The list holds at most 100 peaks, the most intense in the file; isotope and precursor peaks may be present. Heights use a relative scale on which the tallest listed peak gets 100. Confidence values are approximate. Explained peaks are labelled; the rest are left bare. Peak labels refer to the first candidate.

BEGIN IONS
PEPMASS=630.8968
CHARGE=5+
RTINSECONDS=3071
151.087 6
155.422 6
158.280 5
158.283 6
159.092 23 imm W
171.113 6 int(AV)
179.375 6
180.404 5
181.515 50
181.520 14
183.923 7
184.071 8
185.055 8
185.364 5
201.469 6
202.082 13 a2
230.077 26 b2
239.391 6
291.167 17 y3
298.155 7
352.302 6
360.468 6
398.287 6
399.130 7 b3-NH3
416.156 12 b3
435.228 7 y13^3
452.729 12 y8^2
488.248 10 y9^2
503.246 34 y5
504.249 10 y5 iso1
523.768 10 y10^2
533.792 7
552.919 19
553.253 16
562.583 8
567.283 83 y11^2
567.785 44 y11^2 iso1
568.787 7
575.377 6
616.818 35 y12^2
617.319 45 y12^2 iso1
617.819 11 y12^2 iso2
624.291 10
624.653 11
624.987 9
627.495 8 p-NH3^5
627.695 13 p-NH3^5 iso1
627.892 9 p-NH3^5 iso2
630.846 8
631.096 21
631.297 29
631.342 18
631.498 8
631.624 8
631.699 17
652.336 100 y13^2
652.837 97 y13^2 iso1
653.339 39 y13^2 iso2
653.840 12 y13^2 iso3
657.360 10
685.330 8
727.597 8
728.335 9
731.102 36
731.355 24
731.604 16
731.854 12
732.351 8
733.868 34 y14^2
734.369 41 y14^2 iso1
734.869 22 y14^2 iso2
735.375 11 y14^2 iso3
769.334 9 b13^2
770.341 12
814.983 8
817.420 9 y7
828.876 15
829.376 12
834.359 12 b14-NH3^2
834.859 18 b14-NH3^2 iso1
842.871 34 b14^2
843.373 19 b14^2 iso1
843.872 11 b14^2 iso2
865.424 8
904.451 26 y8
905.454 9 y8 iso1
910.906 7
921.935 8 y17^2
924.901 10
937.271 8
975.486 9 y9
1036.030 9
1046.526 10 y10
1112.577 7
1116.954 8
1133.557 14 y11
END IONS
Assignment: NDWEEAGHKQIDNFYAVSAASWKPDGSK
ID confidence: 99%
Calculated monoisotopic mass: 3149.4479 Da | Matched intensity: 62% | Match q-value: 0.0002 | Protein: Intraflagellar transport protein 172 (IFT172, Q5DM57) | Residues: 278-305 | Organism: Chlamydomonas reinhardtii | Stretches of unproven order: N1-D2, E4-I11, D12-N13, W22-K23, P24-D25, G26-K28

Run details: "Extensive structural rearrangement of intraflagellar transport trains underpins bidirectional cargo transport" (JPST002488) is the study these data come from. In terms of species, the sample is from Chlamydomonas reinhardtii. The sample: strain: CC-4422 (dhc1b-3, mt+); genotype: dhc1b-3 temperature-sensitive dynein-2 heavy chain mutant; material: cilia; treatment: 34 °C for 10 hours, in situ DSSO cross-linking; medium: Tris-acetate-phosphate (TAP); extract: DSSO cross-linked peptides, size exclusion chromatography fraction; fraction: SEC C4. Digested with trypsin. Acquisition instrument: Orbitrap Eclipse.